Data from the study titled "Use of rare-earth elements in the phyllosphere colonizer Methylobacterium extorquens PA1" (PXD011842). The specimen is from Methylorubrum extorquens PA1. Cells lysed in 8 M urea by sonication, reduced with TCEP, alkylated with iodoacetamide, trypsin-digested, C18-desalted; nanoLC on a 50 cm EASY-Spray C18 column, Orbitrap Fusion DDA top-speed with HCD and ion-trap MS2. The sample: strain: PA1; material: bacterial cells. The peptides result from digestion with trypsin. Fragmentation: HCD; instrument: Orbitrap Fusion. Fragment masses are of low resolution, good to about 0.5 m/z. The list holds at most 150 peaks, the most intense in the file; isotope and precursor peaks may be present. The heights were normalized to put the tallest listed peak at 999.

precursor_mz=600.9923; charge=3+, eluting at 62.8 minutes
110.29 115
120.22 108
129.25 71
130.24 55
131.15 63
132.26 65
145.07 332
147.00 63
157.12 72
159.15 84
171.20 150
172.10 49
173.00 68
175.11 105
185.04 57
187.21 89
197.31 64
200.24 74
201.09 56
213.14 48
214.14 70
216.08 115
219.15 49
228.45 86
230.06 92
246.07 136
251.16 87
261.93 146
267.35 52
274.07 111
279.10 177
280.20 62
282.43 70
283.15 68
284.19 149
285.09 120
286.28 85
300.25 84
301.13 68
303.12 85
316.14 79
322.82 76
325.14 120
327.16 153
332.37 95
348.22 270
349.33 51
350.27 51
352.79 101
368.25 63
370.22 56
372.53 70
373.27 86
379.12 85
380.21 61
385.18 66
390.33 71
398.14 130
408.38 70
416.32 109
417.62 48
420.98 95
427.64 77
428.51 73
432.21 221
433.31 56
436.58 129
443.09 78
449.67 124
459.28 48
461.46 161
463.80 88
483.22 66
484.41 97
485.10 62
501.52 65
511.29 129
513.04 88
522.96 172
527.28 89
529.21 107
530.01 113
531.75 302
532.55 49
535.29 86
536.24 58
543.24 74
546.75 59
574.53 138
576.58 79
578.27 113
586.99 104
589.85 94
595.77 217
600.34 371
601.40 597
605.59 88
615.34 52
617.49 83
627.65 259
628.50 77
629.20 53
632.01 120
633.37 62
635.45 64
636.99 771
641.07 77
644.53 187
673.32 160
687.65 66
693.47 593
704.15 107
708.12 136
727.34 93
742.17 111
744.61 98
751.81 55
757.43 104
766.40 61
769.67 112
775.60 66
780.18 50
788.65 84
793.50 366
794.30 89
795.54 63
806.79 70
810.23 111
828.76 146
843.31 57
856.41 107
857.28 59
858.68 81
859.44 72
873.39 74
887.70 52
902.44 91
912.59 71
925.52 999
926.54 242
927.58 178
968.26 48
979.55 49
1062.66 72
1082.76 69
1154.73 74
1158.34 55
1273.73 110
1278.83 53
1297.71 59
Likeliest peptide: SGASLLPIHPALPDEGAR 99%
PTMs: none
Elemental formula: C79H129N23O25
Protein's organism: Methylorubrum extorquens
Neutral mass: 1799.955 Da
Order taken from the database: S1-G2, S4-L5, P7-I8, P10-A11, L12-D14, E15-G16
Explained peaks: 925.52 y9, 636.99 y12++, 693.47 y13++, 793.50 y15++, 145.07 b2, 531.75 y10++, 926.54 y9 iso1, 432.21 y4, 522.96 b11++ or y10-H2O++, 246.07 y2, 511.29 b6-H2O, 216.08 b3, 416.32 b5, 175.11 y1, 757.43 y7, 303.12 b4 or y3, 157.12 y1-H2O, 1062.66 y10, 433.31 y4 iso1